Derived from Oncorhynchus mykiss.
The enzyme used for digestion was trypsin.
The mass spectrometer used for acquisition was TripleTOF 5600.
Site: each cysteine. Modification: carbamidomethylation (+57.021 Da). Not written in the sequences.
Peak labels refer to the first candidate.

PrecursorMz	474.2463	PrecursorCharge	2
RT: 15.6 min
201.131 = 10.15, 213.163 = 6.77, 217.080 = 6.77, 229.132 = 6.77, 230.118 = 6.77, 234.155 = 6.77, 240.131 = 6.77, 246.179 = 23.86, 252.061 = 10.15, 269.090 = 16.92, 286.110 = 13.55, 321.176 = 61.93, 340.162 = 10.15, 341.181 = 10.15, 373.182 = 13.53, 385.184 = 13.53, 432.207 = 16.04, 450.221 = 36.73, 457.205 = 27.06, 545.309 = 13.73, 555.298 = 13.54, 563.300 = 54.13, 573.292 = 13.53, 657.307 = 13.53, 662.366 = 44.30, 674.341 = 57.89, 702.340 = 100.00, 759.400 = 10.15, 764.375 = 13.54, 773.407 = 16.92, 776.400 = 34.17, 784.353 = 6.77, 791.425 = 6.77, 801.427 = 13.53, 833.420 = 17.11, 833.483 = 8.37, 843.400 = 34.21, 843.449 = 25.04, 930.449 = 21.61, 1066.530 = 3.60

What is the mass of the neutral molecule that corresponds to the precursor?
In daltons, 946.478, from (m/z − 1.00728) × 2.

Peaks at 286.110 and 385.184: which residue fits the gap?
The spacing of 99.074 matches valine (V), whose residue mass is 99.068.

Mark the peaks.
y3 = 321.176, y4 = 450.221, y5 = 563.300, y6 = 662.366, y7 = 776.400, y8 = 833.420, b3 = 286.110, b4 = 385.184, y4-H2O = 432.207, y7-NH3 = 759.400, b3-NH3 = 269.090, b8-NH3 = 784.353

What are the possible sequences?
{"NGNVIESSK": 0.99}

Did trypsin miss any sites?
There are none.

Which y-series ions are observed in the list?
y3, y4, y5, y6, y7 and y8.